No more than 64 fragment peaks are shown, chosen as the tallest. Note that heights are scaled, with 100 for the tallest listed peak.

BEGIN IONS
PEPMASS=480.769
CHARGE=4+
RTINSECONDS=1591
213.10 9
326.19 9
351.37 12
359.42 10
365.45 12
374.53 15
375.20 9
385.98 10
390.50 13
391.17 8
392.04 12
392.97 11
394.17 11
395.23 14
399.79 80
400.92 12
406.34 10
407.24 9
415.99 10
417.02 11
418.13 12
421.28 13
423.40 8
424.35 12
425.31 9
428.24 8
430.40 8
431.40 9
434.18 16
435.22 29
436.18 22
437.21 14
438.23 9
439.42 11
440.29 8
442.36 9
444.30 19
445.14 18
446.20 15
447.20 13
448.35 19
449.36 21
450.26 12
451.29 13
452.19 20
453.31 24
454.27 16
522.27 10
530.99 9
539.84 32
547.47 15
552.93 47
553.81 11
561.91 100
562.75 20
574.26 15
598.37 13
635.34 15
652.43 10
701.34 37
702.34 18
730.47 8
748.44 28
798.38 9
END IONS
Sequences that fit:
* RSPEQTKPPTPPESIKK [0.90]
Calculated mass: 1919.0476 Da | Share of listed intensity explained: 32% | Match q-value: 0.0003 | Taxon: Trypanosoma cruzi | Precursor neutral mass: 1919.047 Da | Order not fixed by the main ion series: R1-Q5, T6-K7, P8-T10, P12-K17
Fragment ions:
  701.34 y6
  798.38 y7
  399.79 y7^2
  547.47 y10^2
  598.37 b5
  561.91 b10^2
  452.19 b4-H2O
  552.93 b10-H2O^2
  702.34 y6 M+1

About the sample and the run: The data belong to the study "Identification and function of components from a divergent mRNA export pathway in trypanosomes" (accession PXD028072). Source organism: Trypanosoma cruzi Dm28c. Peptides were produced with trypsin as the protease. The experiment used LTQ Orbitrap XL ETD as its mass spectrometer. The fragment scans are low resolution (about ±0.5 m/z).